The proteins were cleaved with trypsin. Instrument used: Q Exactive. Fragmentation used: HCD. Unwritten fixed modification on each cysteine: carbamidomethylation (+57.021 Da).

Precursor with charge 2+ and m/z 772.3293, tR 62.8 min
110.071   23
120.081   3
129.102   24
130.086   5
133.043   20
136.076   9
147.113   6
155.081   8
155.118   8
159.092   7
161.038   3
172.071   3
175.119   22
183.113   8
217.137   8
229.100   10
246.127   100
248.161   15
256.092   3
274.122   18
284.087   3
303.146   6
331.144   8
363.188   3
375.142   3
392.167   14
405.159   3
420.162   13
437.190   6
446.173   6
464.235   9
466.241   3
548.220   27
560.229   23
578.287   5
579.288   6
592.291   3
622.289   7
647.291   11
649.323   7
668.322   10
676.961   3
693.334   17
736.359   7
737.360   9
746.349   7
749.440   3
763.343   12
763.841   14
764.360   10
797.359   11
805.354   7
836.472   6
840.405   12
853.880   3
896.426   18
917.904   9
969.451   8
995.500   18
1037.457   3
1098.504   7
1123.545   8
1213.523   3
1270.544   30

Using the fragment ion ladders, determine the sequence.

The neutral mass is 1542.644 Da for the 2+ precursor at m/z 772.3293.

y ions read from the C-terminal end; the starting point is water plus a proton (19.018):
y1 147.113: +128.095 = K
y2 248.161: +101.048 = T
y3 363.188: +115.027 = D
y4 464.235: +101.047 = T
y5 592.291: +128.056 = Q
y7 840.405: +248.114 = perhaps F + T (order unknown)
y8 969.451: +129.046 = E
y9 1098.504: +129.053 = E
y10 1213.523: +115.019 = D
y11 1270.544: +57.021 = G
Mass difference, last y ion to MH+: 273.11 = perhaps C(+57.02) + L/I, or S + W (order unknown)

The b-ion series, read from the N-terminus, with a start of 1.007 (one proton):
b2 274.122: +273.115 = perhaps C(+57.02) + L/I, or S + W (order unknown)
b3 331.144: +57.022 = G
b4 446.173: +115.029 = D

The steps fix {273.115}GDEE{248.114}QTDTK, where a mass stands for residues that they leave open.

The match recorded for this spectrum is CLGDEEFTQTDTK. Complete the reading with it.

- C[Carbamidomethyl]L: calculated 273.115, observed 273.115
- FT: calculated 248.116, observed 248.114
Total: 1542.651 Da calculated, 1542.644 Da from the precursor.

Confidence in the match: confident, 99%
Identified fragments: [(120.081, "Imm-F"), (129.102, "y1-H2O"), (130.086, "y1-NH3"), (133.043, "a1"), (147.113, "y1"), (246.127, "a2"), (248.161, "y2"), (274.122, "b2"), (303.146, "a3"), (331.144, "b3"), (363.188, "y3"), (446.173, "b4"), (464.235, "y4"), (592.291, "y5"), (840.405, "y7"), (969.451, "y8"), (1098.504, "y9"), (1213.523, "y10"), (1270.544, "y11")]